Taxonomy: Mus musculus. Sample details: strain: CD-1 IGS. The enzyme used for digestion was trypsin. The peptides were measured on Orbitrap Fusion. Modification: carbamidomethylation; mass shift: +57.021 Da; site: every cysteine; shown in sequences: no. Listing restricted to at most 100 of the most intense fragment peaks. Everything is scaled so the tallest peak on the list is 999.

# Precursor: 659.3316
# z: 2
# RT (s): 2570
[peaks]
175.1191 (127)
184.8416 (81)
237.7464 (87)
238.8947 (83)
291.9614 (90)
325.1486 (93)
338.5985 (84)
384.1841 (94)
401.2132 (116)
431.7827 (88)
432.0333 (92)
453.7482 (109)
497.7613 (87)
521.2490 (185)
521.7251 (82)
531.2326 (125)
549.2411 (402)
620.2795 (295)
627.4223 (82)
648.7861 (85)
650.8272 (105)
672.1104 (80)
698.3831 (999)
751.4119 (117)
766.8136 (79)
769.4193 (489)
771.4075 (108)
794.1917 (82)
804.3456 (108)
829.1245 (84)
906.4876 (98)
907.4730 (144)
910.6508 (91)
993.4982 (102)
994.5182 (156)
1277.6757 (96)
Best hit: [Gln->pyro-Glu]-QAAASHAPSLPER (0.99)
Modified residues: cyclisation to pyroglutamate on the N-terminus
Molecular formula: C56H88N18O19
Theoretical neutral mass: 1316.6473 Da
Mass error: +1.0 ppm
Intensity explained: 62%
Cleavages seen: 6 of 12
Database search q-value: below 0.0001
Measured neutral mass: 1316.649 Da
Order not shown by the fragments: Q1-A4, P8-L10, P11-E12
Annotated peaks: 698.38 is y6+, 769.42 is y7+, 549.24 is b6+, 620.28 is b7+, 521.25 is a6+, 175.12 is y1+, 531.23 is b6-H2O+, 751.41 is y7-H2O+, 401.21 is y3+, 453.75 is y8++, 993.50 is y9+, 906.49 is y8+, 384.18 is y3-NH3+, 325.15 is b4+